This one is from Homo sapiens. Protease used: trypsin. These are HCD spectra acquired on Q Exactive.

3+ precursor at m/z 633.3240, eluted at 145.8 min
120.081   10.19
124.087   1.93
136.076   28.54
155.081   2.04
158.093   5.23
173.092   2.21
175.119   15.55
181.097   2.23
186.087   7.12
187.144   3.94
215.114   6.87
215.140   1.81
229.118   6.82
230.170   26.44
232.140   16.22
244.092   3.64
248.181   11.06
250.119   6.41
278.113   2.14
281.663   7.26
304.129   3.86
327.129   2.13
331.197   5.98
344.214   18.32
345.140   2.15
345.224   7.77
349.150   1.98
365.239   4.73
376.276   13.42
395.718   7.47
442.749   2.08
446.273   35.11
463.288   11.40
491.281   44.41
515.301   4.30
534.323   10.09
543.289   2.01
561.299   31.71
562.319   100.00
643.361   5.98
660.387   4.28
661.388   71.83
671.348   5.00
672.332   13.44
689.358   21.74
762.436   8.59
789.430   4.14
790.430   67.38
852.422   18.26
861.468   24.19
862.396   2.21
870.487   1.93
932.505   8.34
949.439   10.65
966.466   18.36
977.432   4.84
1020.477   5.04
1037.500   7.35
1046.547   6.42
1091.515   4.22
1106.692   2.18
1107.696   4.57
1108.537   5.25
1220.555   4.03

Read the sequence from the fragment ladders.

The neutral mass is 1896.950 Da for the 3+ precursor at m/z 633.3240.

Stepping through the y ions from the C-terminus, beginning from water plus a proton (19.018):
y1 175.119: +156.101 = R
y2 232.140: +57.021 = G
y3 345.224: +113.084 = L/I
y4 446.273: +101.049 = T
y5 561.299: +115.026 = D
y6 689.358: +128.059 = Q
y7 852.422: +163.064 = Y
y8 966.466: +114.044 = N
y9 1037.500: +71.034 = A
y10 1108.537: +71.037 = A
From the final y ion to the whole peptide (MH+): 789.42 = a gap that this step does not resolve

b fragments, read from the N-terminus, starting with one proton (1.007):
b1 344.214: +343.207 = N with the terminal +229.16
b2 491.281: +147.067 = F
b3 562.319: +71.038 = A
b4 661.388: +99.069 = V
b5 790.430: +129.042 = E
b6 861.468: +71.038 = A
b7 932.505: +71.037 = A
b8 1046.547: +114.042 = N

[TMT6plex]-NFAVEAANYQDTIGR, calculated mass 1896.953 Da, is the peptide that was matched. The ladders do not distinguish L from I.

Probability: 0.99
Fragment ions: 562.319 (b3+), 661.388 (b4+), 790.430 (b5+), 491.281 (b2+), 446.273 (y4+), 561.299 (y5+), 136.076 (immonium Y), 230.170 (intact tag), 861.468 (b6+), 689.358 (y6+), 966.466 (y8+), 344.214 (b1+), 852.422 (y7+), 232.140 (y2+), 175.119 (y1+), 672.332 (y6-NH3+), 463.288 (a2+), 949.439 (y8-NH3+), 120.081 (immonium F), 534.323 (a3+), 762.436 (a5+), 932.505 (b7+), 345.224 (y3+), 1037.500 (y9+), 186.087 (internal-AN), 215.114 (y2-NH3+), 229.118 (internal-VE), 1046.547 (b8+), 250.119 (internal-NY-CO), 1108.537 (y10+), 158.093 (y1-NH3+), 1020.477 (y9-NH3+), 671.348 (y6-H2O+), 1091.515 (y10-NH3+), 1220.555 (y11-NH3+), 187.144 (internal-TI-CO), 244.092 (internal-QD), 345.140 (internal-QDT), 278.113 (internal-NY), 327.129 (internal-QDT-H2O), 543.289 (y5-H2O+), 349.150 (internal-ANY), 215.140 (internal-TI)